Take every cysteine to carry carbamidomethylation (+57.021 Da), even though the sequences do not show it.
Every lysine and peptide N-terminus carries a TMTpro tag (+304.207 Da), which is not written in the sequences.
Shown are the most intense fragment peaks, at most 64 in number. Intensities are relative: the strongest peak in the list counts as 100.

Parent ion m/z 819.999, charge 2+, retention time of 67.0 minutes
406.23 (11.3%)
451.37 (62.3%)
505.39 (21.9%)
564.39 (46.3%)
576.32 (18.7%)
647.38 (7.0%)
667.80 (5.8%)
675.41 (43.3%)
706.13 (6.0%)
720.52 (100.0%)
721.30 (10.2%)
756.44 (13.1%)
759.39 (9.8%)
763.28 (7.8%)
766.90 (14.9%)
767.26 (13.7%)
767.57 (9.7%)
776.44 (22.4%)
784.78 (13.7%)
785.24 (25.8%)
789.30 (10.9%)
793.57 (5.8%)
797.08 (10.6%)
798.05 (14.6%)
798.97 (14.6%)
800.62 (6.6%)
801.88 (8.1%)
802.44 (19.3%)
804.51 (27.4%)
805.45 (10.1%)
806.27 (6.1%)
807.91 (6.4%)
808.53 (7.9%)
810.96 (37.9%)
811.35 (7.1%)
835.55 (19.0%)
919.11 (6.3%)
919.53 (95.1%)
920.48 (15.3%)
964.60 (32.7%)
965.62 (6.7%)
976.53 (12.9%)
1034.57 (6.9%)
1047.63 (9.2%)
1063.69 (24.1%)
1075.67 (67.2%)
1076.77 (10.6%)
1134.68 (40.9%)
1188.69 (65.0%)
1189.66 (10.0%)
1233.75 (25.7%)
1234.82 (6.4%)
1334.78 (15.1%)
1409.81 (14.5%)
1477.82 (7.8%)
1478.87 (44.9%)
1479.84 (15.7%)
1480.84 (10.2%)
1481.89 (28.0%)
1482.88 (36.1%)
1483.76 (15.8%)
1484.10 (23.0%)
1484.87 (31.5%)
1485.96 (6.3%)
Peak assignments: 451.37 y1, 564.39 y2, 720.52 y4, 835.55 y5, 964.60 y6, 1063.69 y7, 1134.68 y8, 1233.75 y9, 406.23 b1, 505.39 b2, 576.32 b3, 675.41 b4, 804.51 b5, 919.53 b6, 976.53 b7, 1075.67 b8, 1188.69 b9, 647.38 a4, 1047.63 a8, 810.96 parent-18^2, 805.45 b5 13C, 920.48 b6 13C, 965.62 y6 13C, 1076.77 b8 13C, 1189.66 b9 13C, 1234.82 y9 13C
Putative IDs: {"TVAVEDGVIK": 0.99}
Modifications: only the fixed ones
Chemical formula: C61[13C]14H129N13[15N]4O22
Bonds covered: 9 of 9
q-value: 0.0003

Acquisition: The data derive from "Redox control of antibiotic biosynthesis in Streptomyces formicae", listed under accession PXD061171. Origin (species): Streptomyces formicae. Experimental condition: material: whole-cell biomass; medium: SFM agar; time: 5 days growth. Proteolytic enzyme: trypsin. Precursors were fragmented using CID; instrument: Orbitrap Eclipse. The fragment scans are low resolution (about ±0.5 m/z).